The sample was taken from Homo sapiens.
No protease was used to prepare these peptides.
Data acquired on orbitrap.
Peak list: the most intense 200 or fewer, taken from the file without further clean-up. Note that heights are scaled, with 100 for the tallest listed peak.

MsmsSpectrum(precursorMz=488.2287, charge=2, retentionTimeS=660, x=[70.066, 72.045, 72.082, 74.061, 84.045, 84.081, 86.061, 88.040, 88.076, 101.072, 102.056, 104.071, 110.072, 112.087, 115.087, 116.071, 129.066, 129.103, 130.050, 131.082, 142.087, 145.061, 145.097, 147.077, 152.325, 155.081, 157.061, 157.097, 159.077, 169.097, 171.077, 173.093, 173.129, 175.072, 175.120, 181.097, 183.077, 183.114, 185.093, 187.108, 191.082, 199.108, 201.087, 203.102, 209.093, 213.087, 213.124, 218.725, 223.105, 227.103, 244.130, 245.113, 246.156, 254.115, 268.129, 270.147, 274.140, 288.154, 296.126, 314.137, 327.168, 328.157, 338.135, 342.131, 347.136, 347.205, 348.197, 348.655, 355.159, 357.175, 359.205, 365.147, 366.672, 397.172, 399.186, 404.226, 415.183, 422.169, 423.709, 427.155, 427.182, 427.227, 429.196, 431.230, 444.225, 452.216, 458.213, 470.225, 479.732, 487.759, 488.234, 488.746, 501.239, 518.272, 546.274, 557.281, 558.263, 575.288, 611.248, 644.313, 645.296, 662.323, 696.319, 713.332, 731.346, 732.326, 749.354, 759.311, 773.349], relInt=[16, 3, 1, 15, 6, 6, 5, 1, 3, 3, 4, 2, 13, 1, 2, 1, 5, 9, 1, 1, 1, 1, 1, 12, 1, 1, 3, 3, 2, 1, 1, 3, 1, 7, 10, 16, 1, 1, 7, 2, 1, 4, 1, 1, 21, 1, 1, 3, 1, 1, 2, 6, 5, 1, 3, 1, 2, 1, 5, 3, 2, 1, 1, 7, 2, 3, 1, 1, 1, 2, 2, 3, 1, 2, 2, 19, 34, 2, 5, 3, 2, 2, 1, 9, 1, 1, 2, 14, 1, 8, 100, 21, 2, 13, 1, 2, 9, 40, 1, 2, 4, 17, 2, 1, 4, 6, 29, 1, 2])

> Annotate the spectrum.
y1 = 175.12; y2 = 246.16; y3 = 347.21; y4 = 404.23; y5 = 518.27; y6 = 575.29; y6++ = 288.15; y7 = 662.32; y8 = 749.35; y9++ = 423.71; b2 = 227.10; b3 = 314.14; y5-NH3 = 501.24; y6-H2O = 557.28; y6-NH3 = 558.26; y7-H2O = 644.31; y7-NH3 = 645.30; y8-H2O = 731.35; y8-NH3 = 732.33; y8-NH3++ = 366.67; b2-H2O = 209.09; b3-H2O = 296.13; b7-H2O = 611.25; a1 = 102.06; a2 = 199.11; internal GT-CO = 131.08; internal SG = 145.06; internal TA-CO = 145.10; internal SS-CO = 147.08; internal TA-H2O = 155.08; internal SS-H2O = 157.06; internal PS-CO = 157.10; internal GT = 159.08; internal TA = 173.09; internal SS = 175.07; internal PS = 185.09; imm. P = 70.07; imm. T = 74.06; imm. E-H2O = 84.05; imm. R-NH3 = 112.09

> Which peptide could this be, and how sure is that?
1) EPSSGNGTAR (almost certain, 99%)

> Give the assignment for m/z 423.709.
Ion y9++ is the peak at m/z 423.709: the last 9 residues (PSSGNGTAR), charge 2+.

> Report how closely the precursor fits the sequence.
The error is +1.1 ppm, given a calculated m/z of 488.2281.

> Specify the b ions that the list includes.
b2 and b3.